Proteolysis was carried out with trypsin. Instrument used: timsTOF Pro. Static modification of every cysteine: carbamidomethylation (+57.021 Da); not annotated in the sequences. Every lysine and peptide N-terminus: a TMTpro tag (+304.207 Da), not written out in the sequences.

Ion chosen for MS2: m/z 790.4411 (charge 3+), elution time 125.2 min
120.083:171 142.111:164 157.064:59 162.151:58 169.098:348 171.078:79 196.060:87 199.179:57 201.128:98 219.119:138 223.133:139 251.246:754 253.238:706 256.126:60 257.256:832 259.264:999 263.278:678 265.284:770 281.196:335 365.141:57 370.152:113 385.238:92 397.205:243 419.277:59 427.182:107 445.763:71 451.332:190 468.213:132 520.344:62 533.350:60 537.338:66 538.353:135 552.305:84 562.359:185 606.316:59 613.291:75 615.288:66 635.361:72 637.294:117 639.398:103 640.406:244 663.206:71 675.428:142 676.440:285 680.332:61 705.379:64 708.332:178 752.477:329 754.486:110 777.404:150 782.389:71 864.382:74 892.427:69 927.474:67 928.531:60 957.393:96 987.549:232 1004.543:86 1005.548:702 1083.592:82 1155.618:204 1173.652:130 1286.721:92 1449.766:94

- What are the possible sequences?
  ASVLNTDPALDSELTSK
Confidence in the match: 0.99

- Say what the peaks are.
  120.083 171 ?
142.111 164 ?
157.064 59 ?
162.151 58 ?
169.098 348 ?
171.078 79 ?
196.060 87 ?
199.179 57 ?
201.128 98 ?
219.119 138 ?
223.133 139 ?
251.246 754 ?
253.238 706 ?
256.126 60 ?
257.256 832 ?
259.264 999 ?
263.278 678 ?
265.284 770 ?
281.196 335 ?
365.141 57 ?
370.152 113 ?
385.238 92 ?
397.205 243 ?
419.277 59 ?
427.182 107 ?
445.763 71 ?
451.332 190 ?
468.213 132 ?
520.344 62 y(2)-H2O
533.350 60 ?
537.338 66 ?
538.353 135 y(2)
552.305 84 ?
562.359 185 b(3)
606.316 59 ?
613.291 75 ?
615.288 66 ?
635.361 72 ?
637.294 117 ?
639.398 103 y(3)
640.406 244 ?
663.206 71 ?
675.428 142 b(4)
676.440 285 ?
680.332 61 ?
705.379 64 ?
708.332 178 ?
752.477 329 y(4)
754.486 110 ?
777.404 150 ?
782.389 71 ?
864.382 74 ?
892.427 69 ?
927.474 67 ?
928.531 60 ?
957.393 96 ?
987.549 232 b(7)-H2O
1004.543 86 ?
1005.548 702 b(7)
1083.592 82 y(7)
1155.618 204 b(9)-H2O
1173.652 130 b(9)
1286.721 92 b(10)
1449.766 94 ?